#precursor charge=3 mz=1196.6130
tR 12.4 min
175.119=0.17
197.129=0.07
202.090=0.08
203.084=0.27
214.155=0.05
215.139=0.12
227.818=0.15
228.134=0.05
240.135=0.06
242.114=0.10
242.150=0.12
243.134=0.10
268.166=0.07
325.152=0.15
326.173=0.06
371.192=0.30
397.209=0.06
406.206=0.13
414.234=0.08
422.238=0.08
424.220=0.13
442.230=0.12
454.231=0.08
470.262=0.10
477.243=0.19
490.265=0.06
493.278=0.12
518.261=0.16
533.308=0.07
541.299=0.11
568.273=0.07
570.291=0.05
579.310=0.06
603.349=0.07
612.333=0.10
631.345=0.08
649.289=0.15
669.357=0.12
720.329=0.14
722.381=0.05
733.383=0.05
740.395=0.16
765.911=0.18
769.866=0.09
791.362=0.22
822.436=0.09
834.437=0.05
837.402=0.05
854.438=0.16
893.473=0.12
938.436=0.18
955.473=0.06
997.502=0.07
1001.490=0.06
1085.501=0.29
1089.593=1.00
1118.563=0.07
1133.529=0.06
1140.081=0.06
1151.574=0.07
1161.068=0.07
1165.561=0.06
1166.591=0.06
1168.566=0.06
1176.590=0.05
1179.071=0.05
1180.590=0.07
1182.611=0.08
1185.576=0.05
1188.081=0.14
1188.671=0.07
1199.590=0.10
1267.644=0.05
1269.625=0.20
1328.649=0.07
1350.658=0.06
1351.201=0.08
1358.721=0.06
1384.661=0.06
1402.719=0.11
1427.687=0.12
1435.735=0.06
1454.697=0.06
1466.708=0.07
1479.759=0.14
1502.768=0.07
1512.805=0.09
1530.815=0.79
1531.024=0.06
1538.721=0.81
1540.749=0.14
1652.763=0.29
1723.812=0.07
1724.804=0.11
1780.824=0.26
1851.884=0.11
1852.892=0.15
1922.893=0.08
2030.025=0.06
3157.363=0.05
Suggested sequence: IEQFLSQNTYTAEKFTGVPGSTVPVAETVAGFAK
Confidence: strong
Modified residues: none; Formula: C163H251N39O52; Calculated monoisotopic mass: 3586.8195 Da; Share of listed intensity explained: 32%; Bond coverage: 12 of 33; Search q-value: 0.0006
Ion assignments: a2 = 215.139; internal VAG = 228.134; internal PGS = 242.114; b2 = 243.134; internal PVA = 268.166; b3 = 371.192; internal PVAE = 397.209; y4 = 422.238; internal PGSTV = 442.230; a4 = 490.265; y5 = 493.278; b4 = 518.261; a5 = 603.349; b5 = 631.345; y16²⁺ = 765.911; y8 = 822.436; y9 = 893.473; y11 = 1089.593; y12 = 1188.671; y14-H2O = 1358.721; y28²⁺ = 1435.735; y16-H2O = 1512.805; y16 = 1530.815

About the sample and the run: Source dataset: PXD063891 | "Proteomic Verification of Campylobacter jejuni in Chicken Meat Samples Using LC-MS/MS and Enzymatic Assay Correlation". Bacterial colonies isolated from retail chicken meat, screened with a chromogenic hippuricase assay for Campylobacter jejuni, were analysed by shotgun proteomics to verify species identity. Isolates with both positive and negative enzymatic results were included. Conditions of this sample: material: bacterial colonies isolated from retail chicken meat; medium: selective agar, microaerobic, 37 °C; extract: whole-cell lysate, in-gel trypsin digest. Protease: trypsin. The spectra were recorded on Orbitrap Exploris 240.